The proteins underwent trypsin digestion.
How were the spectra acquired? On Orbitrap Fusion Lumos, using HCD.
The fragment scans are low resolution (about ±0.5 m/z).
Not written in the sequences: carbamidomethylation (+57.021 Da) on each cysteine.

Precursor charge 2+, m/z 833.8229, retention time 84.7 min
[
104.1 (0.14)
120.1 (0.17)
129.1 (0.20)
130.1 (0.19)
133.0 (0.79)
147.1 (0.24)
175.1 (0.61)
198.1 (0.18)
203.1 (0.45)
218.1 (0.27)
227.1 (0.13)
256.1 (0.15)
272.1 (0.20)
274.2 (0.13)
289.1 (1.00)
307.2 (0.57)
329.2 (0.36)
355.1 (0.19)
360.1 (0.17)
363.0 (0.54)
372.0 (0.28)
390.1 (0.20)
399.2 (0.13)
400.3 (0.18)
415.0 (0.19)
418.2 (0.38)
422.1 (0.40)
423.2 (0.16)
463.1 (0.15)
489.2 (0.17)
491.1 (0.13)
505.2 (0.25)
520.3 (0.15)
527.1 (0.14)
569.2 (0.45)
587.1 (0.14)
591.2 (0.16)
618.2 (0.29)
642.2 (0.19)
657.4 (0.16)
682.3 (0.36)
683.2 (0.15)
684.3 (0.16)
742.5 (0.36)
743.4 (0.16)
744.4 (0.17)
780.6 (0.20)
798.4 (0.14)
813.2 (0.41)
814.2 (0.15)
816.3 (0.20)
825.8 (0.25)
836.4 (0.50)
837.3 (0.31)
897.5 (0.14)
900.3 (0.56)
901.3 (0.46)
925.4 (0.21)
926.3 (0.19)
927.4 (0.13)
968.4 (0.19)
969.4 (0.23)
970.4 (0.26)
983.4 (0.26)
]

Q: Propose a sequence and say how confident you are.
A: MACGAEFSMLM[Oxidation]DCK
Confidence in the match: 0.99

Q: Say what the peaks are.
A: 147.1 y1, 307.2 y2, 422.1 y3, 569.2 y4, 682.3 y5, 813.2 y6, 900.3 y7, 203.1 b2, 363.0 b3, 491.1 b5, 129.1 y1-H2O, 289.1 y2-H2O, 175.1 a2, 463.1 a5, 120.1 F immonium, 683.2 y5+i, 814.2 y6+i